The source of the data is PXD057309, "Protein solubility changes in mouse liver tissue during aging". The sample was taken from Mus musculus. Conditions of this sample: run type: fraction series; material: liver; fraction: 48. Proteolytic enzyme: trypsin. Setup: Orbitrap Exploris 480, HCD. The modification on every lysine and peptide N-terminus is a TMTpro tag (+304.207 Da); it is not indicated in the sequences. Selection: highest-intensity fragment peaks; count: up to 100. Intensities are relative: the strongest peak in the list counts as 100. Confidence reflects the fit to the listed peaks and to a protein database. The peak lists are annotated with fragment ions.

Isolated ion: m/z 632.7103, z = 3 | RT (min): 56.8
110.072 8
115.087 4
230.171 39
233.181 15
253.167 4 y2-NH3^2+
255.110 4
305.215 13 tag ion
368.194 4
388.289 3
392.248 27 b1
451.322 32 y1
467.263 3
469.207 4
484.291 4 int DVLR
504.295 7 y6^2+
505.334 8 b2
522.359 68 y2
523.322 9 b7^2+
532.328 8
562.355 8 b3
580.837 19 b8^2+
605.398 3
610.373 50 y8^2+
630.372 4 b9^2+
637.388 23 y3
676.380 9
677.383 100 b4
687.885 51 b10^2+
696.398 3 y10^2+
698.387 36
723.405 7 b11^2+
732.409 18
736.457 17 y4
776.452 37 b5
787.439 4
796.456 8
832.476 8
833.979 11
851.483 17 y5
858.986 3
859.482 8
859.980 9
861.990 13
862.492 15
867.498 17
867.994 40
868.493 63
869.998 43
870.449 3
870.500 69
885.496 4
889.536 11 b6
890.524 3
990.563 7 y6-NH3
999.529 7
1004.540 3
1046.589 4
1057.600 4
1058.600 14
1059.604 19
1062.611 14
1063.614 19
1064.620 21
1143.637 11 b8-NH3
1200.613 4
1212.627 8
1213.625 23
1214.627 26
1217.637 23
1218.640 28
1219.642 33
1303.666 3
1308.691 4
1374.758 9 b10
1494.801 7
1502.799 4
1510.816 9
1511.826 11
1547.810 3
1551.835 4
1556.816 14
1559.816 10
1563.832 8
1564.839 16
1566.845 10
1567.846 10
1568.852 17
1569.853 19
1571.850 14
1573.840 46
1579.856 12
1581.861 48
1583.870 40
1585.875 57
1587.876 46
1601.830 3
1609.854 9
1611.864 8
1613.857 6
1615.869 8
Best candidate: SLGDVLRDVDAK, 0.99
Formula: C70[13C]14H144N18[15N]4O26
Calculated monoisotopic mass: 1895.0973 Da
Bonds covered: 11 of 11
Species: Mus musculus